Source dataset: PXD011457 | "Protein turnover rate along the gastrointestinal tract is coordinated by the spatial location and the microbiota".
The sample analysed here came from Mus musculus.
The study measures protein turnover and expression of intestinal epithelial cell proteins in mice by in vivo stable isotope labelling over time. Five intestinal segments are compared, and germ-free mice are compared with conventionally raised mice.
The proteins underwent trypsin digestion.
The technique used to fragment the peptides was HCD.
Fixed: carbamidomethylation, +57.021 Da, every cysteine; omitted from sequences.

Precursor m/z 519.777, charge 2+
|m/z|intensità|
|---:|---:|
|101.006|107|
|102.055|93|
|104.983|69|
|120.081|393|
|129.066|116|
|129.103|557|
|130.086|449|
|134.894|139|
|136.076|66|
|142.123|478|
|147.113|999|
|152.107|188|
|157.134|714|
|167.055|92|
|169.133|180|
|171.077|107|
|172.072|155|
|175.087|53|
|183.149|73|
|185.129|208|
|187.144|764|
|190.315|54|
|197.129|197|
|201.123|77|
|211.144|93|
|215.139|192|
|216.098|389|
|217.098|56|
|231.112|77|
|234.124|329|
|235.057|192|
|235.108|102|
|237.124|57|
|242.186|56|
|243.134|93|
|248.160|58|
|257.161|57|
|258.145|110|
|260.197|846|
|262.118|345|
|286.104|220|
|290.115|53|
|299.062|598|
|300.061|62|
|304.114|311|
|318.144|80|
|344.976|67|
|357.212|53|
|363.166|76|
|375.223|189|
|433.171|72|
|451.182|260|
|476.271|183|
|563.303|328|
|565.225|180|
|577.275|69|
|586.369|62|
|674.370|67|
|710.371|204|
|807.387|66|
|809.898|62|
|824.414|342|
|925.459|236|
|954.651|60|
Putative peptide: ITNFSTDIK
Confidence: 0.99
Modified residues: none
Molecular formula: C46H75N11O16
Bonds covered: 8 of 8
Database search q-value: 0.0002
Protein: Plastin-2 (Lcp1, Q61233)
Residues: 286-294
Measured neutral mass: 1037.539 Da
Residues whose order the peaks leave open: none
Matched peaks: 147.113 y1; 260.197 y2; 187.144 a2; 129.103 y1-H2O; 130.086 y1-NH3; 120.081 imm. F; 216.098 int(TN); 262.118 int(NF); 824.414 y7; 234.124 int(NF-CO); 563.303 y5; 304.114 int(STD); 451.182 int(FSTD); 925.459 y8; 286.104 int(STD-H2O); 710.371 y6; 197.129 b2-H2O; 215.139 b2; 375.223 y3; 476.271 y4; 235.108 int(FS); 363.166 int(TNF); 807.387 y7-NH3; 217.098 int(FS-H2O); 242.186 y2-H2O; 357.212 y3-H2O